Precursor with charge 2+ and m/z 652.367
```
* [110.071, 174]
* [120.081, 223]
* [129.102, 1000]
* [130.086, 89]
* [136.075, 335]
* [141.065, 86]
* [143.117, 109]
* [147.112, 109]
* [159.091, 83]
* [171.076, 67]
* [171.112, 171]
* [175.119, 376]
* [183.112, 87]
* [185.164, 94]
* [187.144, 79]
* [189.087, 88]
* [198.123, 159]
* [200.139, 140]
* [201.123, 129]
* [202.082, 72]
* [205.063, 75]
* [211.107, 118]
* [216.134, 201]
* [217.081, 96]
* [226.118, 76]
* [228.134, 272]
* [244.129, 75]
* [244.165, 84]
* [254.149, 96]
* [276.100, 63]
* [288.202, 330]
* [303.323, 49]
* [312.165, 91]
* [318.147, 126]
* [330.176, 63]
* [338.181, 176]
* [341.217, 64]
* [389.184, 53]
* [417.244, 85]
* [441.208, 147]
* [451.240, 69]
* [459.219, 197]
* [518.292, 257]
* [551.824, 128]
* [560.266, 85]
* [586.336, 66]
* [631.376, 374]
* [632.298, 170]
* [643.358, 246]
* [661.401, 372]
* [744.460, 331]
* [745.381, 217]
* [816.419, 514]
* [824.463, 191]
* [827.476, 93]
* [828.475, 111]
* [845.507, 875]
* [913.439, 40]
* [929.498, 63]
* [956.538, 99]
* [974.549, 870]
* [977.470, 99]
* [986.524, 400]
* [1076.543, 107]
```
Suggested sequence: GGSKETLLTEIR [very strong, 99%]
Matched intensity: 43%
Bond coverage: 9 of 11
Observed mass: 1302.719 Da
Interpreted peaks: 175.119 -> y1 | 198.123 -> internal-SK-H2O | 202.082 -> b3 | 216.134 -> internal-SK | 288.202 -> y2 | 312.165 -> b4-H2O | 330.176 -> b4 | 417.244 -> y3 | 441.208 -> b5-H2O | 459.219 -> b5 | 518.292 -> y4 | 551.824 -> y9++ | 560.266 -> b6 | 586.336 -> y10-H2O++ | 631.376 -> y5 | 643.358 -> parent-H2O++ | 744.460 -> y6 | 828.475 -> y7-NH3 | 845.507 -> y7 | 956.538 -> y8-H2O | 974.549 -> y8

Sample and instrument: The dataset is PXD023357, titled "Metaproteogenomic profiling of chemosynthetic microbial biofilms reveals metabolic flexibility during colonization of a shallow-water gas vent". Proteins extracted in Laemmli buffer with DTT, sonication, 95 °C, then urea; SDS-PAGE in-gel tryptic digest; label-free nanoLC-MS/MS on C18 with Q Exactive HF, data-dependent top-20 HCD; X!Tandem search against metagenomes. Experimental condition: organism: microbial mat metagenome (Epsilon- and Gammaproteobacteria); material: filamentous microbial biofilm; setting: shallow-water marine gas vent, about 3 m depth; extract: total protein, Laemmli buffer and urea, in-gel trypsin digest; method: label-free nanoLC-MS/MS, C18, Q Exactive HF, data-dependent acquisition. The peptides result from digestion with trypsin.